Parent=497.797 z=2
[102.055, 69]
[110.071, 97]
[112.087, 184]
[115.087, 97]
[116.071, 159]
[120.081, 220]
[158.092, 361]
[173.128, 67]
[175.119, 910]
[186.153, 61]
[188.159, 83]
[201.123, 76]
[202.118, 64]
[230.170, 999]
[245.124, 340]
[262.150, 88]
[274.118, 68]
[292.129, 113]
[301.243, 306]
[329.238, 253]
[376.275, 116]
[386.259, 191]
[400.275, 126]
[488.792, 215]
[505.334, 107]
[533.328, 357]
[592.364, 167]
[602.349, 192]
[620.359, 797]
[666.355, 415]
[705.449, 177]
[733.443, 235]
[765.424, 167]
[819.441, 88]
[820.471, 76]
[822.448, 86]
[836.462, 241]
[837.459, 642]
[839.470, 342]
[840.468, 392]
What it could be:
- [TMT6plex]-VGFSLSR (0.99)
Chemical formula: C42[13C]4H76N11[15N]O12
Calculated monoisotopic mass: 993.5810 Da
Share of listed intensity explained: 71%
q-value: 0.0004
From protein: Protein GPR108 (Gpr108, Q91WD0)
Taxon: Mus musculus
Precursor neutral mass: 993.579 Da
Order taken from the database: none
Ion assignments: imm R-NH3 (112.087); imm F (120.081); y1-NH3 (158.092); int SL-CO (173.128); y1 (175.119); int SL (201.123); whole tag (230.170); y2-NH3 (245.124); y2 (262.150); int GFS-H2O (274.118); int GFS (292.129); a1 (301.243); b1 (329.238); b2 (386.259); p-H2O++ (488.792); a3 (505.334); b3 (533.328); a4 (592.364); b4-H2O (602.349); b4 (620.359); y6 (666.355); a5 (705.449); b5 (733.443); b6 (820.471)

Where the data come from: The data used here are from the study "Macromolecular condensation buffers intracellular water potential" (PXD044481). Organism of origin: Mus musculus. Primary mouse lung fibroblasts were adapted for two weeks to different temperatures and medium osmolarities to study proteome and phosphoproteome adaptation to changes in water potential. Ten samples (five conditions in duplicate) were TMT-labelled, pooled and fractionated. The sample: material: primary lung fibroblasts; tmt channels: control, hypoosmotic, hyperosmotic, low temperature, high temperature (duplicates) mixed in one run. Digested with trypsin. The spectra come from Q Exactive, and fragmentation was by HCD.